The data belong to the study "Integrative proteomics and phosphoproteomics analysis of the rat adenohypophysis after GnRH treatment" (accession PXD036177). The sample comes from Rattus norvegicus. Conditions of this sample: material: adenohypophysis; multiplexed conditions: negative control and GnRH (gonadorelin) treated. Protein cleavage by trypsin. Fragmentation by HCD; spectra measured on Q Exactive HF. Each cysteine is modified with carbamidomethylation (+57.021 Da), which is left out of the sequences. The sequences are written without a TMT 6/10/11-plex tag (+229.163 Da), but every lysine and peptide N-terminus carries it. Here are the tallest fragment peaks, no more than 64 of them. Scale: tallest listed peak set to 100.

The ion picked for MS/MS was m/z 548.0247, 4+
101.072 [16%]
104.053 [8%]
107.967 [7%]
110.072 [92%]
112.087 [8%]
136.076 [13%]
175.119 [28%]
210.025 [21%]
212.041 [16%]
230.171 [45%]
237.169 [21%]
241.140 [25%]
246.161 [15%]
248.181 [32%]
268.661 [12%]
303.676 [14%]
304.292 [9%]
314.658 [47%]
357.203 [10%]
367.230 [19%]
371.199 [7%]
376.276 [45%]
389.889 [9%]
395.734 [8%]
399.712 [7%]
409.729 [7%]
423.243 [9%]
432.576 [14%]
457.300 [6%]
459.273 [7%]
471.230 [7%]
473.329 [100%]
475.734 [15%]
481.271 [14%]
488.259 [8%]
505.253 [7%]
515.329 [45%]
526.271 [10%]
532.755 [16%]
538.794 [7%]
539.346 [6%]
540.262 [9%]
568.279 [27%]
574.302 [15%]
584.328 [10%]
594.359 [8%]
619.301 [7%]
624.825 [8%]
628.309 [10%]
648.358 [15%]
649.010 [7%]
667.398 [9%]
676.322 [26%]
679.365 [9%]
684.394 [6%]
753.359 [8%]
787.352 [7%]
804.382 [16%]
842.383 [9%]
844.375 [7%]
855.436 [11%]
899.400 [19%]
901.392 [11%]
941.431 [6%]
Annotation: 101.072 = immonium Q | 104.053 = immonium M | 110.072 = immonium H | 112.087 = immonium R-NH3 | 175.119 = y1 | 230.171 = whole tag | 367.230 = b1 | 409.729 = b5²⁺ | 488.259 = y4 | 505.253 = b11³⁺ | 568.279 = b8²⁺ | 594.359 = b3 | 619.301 = y5 | 624.825 = b9²⁺ | 676.322 = y6 | 787.352 = y7-NH3 | 804.382 = y7 | 941.431 = y8
Proposed sequence: HLNSHMN(deam)ALHQGMQANR
Reliability: 80%
Other contenders: something else 20%
Neutral mass: 2188.070 Da